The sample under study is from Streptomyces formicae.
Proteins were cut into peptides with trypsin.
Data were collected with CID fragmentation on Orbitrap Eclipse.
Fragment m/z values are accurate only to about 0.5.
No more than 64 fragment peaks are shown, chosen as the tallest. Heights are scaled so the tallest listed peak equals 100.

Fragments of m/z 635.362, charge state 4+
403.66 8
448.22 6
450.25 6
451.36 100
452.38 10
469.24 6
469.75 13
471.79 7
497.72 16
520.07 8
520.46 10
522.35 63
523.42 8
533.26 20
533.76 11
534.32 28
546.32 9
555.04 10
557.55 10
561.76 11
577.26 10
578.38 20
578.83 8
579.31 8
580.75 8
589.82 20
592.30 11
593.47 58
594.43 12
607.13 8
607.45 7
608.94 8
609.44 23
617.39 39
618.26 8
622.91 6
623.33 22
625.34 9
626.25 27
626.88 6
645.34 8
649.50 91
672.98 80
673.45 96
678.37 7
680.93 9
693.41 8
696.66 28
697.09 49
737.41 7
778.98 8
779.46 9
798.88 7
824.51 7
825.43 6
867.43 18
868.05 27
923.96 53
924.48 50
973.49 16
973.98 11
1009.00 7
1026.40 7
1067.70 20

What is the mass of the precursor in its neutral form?
Neutral mass: 2537.419 Da; formula: (m/z − 1.00728) × 4.

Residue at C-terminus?
Lysine, written K.

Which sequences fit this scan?
(+304.21)-DM(+15.99)VTGAVALAEFAHIVAAK(+304.21)
Confidence: confident
Lower-ranked matches: -

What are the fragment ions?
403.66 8 unassigned
448.22 6 unassigned
450.25 6 unassigned
451.36 100 y1+
452.38 10 y1+ 13C
469.24 6 unassigned
469.75 13 unassigned
471.79 7 y6++
497.72 16 unassigned
520.07 8 unassigned
520.46 10 unassigned
522.35 63 y2+
523.42 8 y2+ 13C
533.26 20 unassigned
533.76 11 unassigned
534.32 28 unassigned
546.32 9 unassigned
555.04 10 unassigned
557.55 10 unassigned
561.76 11 unassigned
577.26 10 unassigned
578.38 20 unassigned
578.83 8 unassigned
579.31 8 unassigned
580.75 8 unassigned
589.82 20 b9++
592.30 11 unassigned
593.47 58 y3+
594.43 12 y3+ 13C
607.13 8 unassigned
607.45 7 unassigned
608.94 8 unassigned
609.44 23 unassigned
617.39 39 unassigned
618.26 8 unassigned
622.91 6 unassigned
623.33 22 unassigned
625.34 9 b10++ or y16+++
626.25 27 unassigned
626.88 6 unassigned
645.34 8 y9++
649.50 91 unassigned
672.98 80 unassigned
673.45 96 unassigned
678.37 7 unassigned
680.93 9 y10++ or b11-H2O++
693.41 8 unassigned
696.66 28 unassigned
697.09 49 unassigned
737.41 7 y11++
778.98 8 unassigned
779.46 9 unassigned
798.88 7 b13++
824.51 7 b5+
825.43 6 unassigned
867.43 18 b14++ or a6+
868.05 27 unassigned
923.96 53 b15++
924.48 50 unassigned
973.49 16 b16++
973.98 11 unassigned
1009.00 7 b17++
1026.40 7 unassigned
1067.70 20 unassigned